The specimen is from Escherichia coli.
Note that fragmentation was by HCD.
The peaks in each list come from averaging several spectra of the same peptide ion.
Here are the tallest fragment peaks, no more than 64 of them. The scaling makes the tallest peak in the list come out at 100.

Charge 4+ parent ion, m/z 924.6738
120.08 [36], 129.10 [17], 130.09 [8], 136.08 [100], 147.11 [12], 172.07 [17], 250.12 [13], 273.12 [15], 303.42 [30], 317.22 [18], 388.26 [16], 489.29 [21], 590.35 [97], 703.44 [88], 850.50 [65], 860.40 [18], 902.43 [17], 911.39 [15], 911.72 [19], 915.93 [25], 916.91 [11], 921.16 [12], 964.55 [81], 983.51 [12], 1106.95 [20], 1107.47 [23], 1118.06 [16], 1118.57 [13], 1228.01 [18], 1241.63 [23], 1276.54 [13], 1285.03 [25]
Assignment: GNTSLYDHNNN[+0.9840]TSDYSKN[+0.9840]GAGIENYNFITTAGLK
Probability: 0.25
Could also be: GNTSLYDHN[+0.9840]NNTSDYSKN[+0.9840]GAGIENYNFITTAGLK (0.25); GNTSLYDHNN[+0.9840]NTSDYSKN[+0.9840]GAGIENYNFITTAGLK (0.20); GNTSLYDHN[+0.9840]NN[+0.9840]TSDYSKNGAGIENYNFITTAGLK (0.05)
Identified fragments for the leading candidate:
147.11,y1
317.22,y3
388.26,y4
489.29,y5
590.35,y6
703.44,y7
850.50,y8
964.55,y9
1241.63,y11
172.07,b2
273.12,b3
1106.95,b21^2
1228.01,b23^2
1285.03,b24^2
911.39,b25^3
129.10,y1-H2O
130.09,y1-NH3
1276.54,b24-NH3^2
120.08,immonium F
136.08,immonium Y
911.72,b25^3+i
1107.47,b21^2+i